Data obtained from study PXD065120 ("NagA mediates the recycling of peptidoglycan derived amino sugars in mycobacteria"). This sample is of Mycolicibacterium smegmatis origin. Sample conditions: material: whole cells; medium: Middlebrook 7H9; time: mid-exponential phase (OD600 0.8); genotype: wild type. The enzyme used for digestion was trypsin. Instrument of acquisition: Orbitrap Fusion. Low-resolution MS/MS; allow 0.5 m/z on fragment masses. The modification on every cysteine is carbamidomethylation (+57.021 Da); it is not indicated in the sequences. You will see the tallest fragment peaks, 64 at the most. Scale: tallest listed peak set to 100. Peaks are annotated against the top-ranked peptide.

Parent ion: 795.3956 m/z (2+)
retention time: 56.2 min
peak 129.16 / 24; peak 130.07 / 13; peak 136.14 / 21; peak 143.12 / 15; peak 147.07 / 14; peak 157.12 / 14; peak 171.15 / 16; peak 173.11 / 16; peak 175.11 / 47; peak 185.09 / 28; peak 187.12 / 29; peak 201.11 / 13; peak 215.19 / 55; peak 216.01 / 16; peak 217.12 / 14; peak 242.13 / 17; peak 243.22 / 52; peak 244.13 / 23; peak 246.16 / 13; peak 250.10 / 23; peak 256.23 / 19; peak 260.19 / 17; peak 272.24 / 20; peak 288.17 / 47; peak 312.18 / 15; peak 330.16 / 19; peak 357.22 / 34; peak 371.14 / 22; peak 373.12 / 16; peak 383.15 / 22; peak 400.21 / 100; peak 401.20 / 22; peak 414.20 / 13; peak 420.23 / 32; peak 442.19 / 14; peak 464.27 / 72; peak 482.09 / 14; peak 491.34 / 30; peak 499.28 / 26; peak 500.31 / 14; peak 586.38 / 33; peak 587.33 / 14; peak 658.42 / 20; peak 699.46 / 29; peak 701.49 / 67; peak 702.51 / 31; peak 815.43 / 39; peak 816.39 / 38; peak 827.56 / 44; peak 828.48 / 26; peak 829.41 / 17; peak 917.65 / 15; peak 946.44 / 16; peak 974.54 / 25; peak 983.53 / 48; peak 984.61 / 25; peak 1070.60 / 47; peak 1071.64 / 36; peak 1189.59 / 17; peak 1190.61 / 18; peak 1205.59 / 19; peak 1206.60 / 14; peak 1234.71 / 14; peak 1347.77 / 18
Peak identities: 147.07 [y_1]; 260.19 [y_2]; 420.23 [y_3]; 491.34 [y_4]; 701.49 [y_6]; 917.65 [y_8]; 974.54 [y_9]; 1189.59 [y_11]; 215.19 [b_2]; 330.16 [b_3]; 401.20 [b_4]; 129.16 [y_1-H2O]; 242.13 [y_2-H2O]; 243.22 [y_2-NH3]; 586.38 [y_5-H2O]; 312.18 [b_3-H2O]; 383.15 [b_4-H2O]; 187.12 [a_2]; 702.51 [y_6 isotope]
Proposed peptide: ITDATNGTDPLACIK (99%)
Chemical formula: C66H112N18O25S
Calculated monoisotopic mass: 1588.7767 Da
Precursor mass error: -0.0 ppm
Bonds covered: 10 of 14
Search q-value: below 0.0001
Protein match: Oxppcycle protein OpcA (opcA, I7G8F6)
Protein positions: 145-159
Precursor neutral mass: 1588.777 Da
Residues the ladder does not order: I1-T2, T5-N6, T8-D9, P10-L11